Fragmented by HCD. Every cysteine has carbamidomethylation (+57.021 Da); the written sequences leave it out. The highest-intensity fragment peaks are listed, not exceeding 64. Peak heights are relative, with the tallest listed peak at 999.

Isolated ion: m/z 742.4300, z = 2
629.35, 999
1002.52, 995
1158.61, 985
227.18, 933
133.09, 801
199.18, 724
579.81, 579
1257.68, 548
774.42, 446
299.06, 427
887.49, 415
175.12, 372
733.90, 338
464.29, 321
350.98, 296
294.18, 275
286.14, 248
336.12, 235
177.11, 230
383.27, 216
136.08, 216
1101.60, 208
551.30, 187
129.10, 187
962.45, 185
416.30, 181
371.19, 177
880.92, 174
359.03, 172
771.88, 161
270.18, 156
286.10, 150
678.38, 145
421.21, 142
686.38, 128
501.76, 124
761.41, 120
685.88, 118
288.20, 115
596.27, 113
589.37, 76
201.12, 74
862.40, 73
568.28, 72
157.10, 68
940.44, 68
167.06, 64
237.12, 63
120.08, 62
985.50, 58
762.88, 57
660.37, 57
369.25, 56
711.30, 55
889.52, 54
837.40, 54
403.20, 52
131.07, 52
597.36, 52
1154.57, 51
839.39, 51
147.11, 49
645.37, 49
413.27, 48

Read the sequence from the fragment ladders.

For the precursor at m/z 742.4300 in charge state 2+, the neutral mass is 1482.845 Da.

Series: y; read from: C-terminus; start: water plus a proton (19.018):
y1 175.12: +156.10 = R
y2 288.20: +113.08 = L/I
y3 416.30: +128.10 = K
y5 660.37: +244.07 = perhaps D + E, or M(+15.99) + P (order unknown)
y6 774.42: +114.05 = N
y7 887.49: +113.07 = L/I
y8 1002.52: +115.03 = D
y9 1101.60: +99.08 = V
y10 1158.61: +57.01 = G
y11 1257.68: +99.07 = V
How far from the last y ion to MH+? 226.17 = tentatively L/I + L/I

Beginning at a proton (1.007), read the b ions from the N-terminus:
b2 227.18: +226.17 = tentatively L/I + L/I
b? 383.27: +156.09 = perhaps R, or G + V (order unknown)
b? 597.36: +214.09 = perhaps D + V (order unknown)

So far the sequence reads <gap 226.17>VGVDLN<gap 244.07>KLR, with masses in place of the unread parts. L = Leu or Ile.

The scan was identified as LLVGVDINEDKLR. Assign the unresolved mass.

LL weighs 226.168, for the gap of 226.17.
ED weighs 244.070, for the gap of 244.07.
Whole peptide: calculated 1482.841 Da, measured 1482.845.

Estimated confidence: 0.99
Peak identities: {"175.12": "y(1)", "288.20": "y(2)", "416.30": "y(3)", "660.37": "y(5)", "774.42": "y(6)", "887.49": "y(7)", "1002.52": "y(8)", "501.76": "y(8)++", "1101.60": "y(9)", "551.30": "y(9)++", "1158.61": "y(10)", "579.81": "y(10)++", "1257.68": "y(11)", "629.35": "y(11)++", "685.88": "y(12)++", "227.18": "b(2)", "383.27": "b(4)", "597.36": "b(6)", "985.50": "y(8)-NH3", "199.18": "a(2)", "129.10": "internal VG-CO", "157.10": "internal VG", "270.18": "internal LVG", "369.25": "internal LVGV", "371.19": "internal VGVD", "686.38": "y(12)++ isotope"}